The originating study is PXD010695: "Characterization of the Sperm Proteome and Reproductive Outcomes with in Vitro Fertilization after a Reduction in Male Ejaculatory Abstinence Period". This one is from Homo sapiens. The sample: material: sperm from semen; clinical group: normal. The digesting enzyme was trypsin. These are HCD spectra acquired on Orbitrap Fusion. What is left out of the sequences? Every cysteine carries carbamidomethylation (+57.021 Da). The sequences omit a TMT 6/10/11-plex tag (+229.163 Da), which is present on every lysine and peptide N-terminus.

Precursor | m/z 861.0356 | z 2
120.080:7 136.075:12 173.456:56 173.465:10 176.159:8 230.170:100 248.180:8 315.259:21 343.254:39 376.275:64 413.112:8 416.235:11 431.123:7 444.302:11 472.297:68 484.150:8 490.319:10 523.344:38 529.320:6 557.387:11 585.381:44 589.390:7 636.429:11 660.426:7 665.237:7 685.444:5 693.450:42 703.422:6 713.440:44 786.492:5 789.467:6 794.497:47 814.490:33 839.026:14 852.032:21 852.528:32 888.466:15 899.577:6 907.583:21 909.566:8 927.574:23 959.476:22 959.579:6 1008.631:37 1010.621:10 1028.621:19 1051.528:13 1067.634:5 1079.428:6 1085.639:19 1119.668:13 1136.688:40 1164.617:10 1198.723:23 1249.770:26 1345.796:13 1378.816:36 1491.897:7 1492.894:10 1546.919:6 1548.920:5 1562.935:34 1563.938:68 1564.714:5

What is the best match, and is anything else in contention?
1. IEIQTLTGLFK 99%

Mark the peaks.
[(120.08, "F immonium"), (230.17, "cleaved tag"), (315.26, "a_1"), (343.25, "b_1"), (376.28, "y_1"), (444.30, "a_2"), (472.30, "b_2"), (523.34, "y_2"), (557.39, "a_3"), (585.38, "b_3"), (636.43, "y_3"), (685.44, "a_4"), (693.45, "y_4"), (713.44, "b_4"), (786.49, "a_5"), (794.50, "y_5"), (814.49, "b_5"), (852.03, "parent-H2O++"), (852.53, "parent-NH3++"), (899.58, "a_6"), (907.58, "y_6"), (909.57, "b_6-H2O"), (927.57, "b_6"), (1008.63, "y_7"), (1028.62, "b_7"), (1067.63, "b_8-H2O"), (1085.64, "b_8"), (1119.67, "y_8-NH3"), (1136.69, "y_8"), (1198.72, "b_9"), (1249.77, "y_9"), (1345.80, "b_10"), (1378.82, "y_10")]

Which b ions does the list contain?
b1, b2, b3, b4, b5, b6, b7, b8, b9 and b10.

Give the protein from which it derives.
Caspase-6 (CASP6, P55212), residues 134 to 144.

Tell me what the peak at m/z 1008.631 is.
The peak at m/z 1008.631 is the ion y_7, which here means the last 7 residues (TLTGLFK), charge 1+.